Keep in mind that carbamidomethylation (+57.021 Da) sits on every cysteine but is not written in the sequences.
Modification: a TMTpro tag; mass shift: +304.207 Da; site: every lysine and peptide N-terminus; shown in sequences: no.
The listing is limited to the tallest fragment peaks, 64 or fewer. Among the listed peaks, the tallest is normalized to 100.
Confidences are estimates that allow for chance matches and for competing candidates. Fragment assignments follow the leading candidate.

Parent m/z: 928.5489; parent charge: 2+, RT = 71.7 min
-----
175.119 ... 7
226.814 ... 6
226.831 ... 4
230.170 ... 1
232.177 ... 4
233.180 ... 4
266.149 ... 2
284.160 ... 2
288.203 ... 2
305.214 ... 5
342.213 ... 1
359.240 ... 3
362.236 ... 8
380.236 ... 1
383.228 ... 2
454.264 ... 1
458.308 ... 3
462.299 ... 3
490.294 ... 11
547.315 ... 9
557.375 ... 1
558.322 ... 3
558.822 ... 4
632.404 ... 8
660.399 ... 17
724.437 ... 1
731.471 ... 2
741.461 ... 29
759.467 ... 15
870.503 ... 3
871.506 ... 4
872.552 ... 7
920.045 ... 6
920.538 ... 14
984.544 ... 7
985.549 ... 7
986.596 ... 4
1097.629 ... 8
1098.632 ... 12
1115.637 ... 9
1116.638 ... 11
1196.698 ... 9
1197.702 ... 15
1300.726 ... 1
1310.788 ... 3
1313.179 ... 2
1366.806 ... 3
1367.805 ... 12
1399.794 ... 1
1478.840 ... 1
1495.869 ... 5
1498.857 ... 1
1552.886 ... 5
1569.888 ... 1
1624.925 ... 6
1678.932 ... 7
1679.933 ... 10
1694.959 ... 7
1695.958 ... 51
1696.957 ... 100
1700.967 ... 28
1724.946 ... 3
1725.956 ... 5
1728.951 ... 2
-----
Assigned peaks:
ion	m/z
y1	175.119
y2	288.203
y3	359.240
y4	458.308
y5	557.375
y7	741.461
y8	870.503
y9	984.544
y10	1097.629
y11	1196.698
y13	1366.806
b1	362.236
b2	490.294
b3	547.315
b4	660.399
b5	759.467
b6	872.552
b7	986.596
b8	1115.637
y3-NH3	342.213
y7-NH3	724.437
a2	462.299
a4	632.404
a5	731.471
int(PSV-H2O)	266.149
int(PSV)	284.160
int(PSVV)	383.228
int(PSVVA)	454.264
tag ion	305.214
y9 isotope	985.549
b8 isotope	1116.638
Matches:
1. GQGIVLNEPSVVAIR, firm, 99%
Modified residues: only the fixed ones | Formula: C76[13C]7H143N21[15N]2O24 | Precursor error: -1.0 ppm | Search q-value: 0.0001 | Observed mass: 1855.083 Da

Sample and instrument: The digesting enzyme was trypsin. Spectrometer: Orbitrap Fusion Lumos.